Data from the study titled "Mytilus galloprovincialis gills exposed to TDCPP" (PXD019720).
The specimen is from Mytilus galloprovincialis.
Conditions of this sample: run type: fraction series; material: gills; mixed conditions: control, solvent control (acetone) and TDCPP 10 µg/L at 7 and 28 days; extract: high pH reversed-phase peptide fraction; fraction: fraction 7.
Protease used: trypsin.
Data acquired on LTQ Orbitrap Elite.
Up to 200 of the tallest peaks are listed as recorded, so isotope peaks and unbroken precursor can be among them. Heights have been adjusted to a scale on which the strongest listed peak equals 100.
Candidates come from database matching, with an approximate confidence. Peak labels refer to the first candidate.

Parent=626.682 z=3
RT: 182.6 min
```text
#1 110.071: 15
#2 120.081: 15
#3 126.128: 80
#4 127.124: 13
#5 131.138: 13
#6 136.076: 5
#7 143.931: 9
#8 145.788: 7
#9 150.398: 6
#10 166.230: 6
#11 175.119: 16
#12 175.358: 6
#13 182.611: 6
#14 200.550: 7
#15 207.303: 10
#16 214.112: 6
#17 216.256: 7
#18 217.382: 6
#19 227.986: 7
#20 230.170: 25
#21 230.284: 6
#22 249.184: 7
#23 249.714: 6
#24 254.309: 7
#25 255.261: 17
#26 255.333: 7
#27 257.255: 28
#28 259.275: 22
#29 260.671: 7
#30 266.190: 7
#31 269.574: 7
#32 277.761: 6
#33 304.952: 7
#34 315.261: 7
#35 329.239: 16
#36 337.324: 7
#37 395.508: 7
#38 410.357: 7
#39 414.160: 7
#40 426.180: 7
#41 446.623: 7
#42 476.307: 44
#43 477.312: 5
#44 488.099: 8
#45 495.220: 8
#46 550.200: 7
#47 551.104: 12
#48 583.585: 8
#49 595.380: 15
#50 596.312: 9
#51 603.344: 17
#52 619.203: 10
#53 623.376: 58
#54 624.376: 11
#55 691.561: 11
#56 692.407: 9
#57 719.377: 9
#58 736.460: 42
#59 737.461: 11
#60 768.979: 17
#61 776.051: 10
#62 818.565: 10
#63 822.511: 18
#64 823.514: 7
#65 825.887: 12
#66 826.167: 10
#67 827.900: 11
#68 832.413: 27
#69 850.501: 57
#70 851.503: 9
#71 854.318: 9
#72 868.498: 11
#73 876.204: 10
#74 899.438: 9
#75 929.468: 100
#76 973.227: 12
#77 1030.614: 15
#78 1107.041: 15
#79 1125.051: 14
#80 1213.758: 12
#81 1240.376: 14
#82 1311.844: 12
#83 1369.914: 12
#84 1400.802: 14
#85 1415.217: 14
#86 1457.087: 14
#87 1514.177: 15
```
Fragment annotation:
m/z 175.12: y1 +R
m/z 603.34: y5
m/z 832.41: y7 +ND
m/z 929.47: y8 +P
m/z 329.24: b1 +(tmt)-V
m/z 476.31: b2 +F
m/z 623.38: b3 +F
m/z 736.46: b4 +L
m/z 850.50: b5 +N
m/z 595.38: a3
m/z 822.51: a5
m/z 414.16: internal PNDS
m/z 120.08: imm F
m/z 230.17: tag ion
m/z 126.13: reporter
m/z 127.12: reporter
m/z 131.14: reporter
m/z 477.31: b2 iso1
m/z 624.38: b3 iso1
m/z 737.46: b4 iso1
m/z 823.51: a5 iso1
m/z 851.50: b5 iso1
Interpretation: (tmt)-VFFLNVPNDSVIER - 0.99
Calculated mass: 1877.0250 Da
Cleavages seen: 9 of 13
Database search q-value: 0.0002
Protein's organism: Mytilus galloprovincialis
Observed mass: 1877.024 Da
Order not shown by the fragments: N8-D9, S10-E13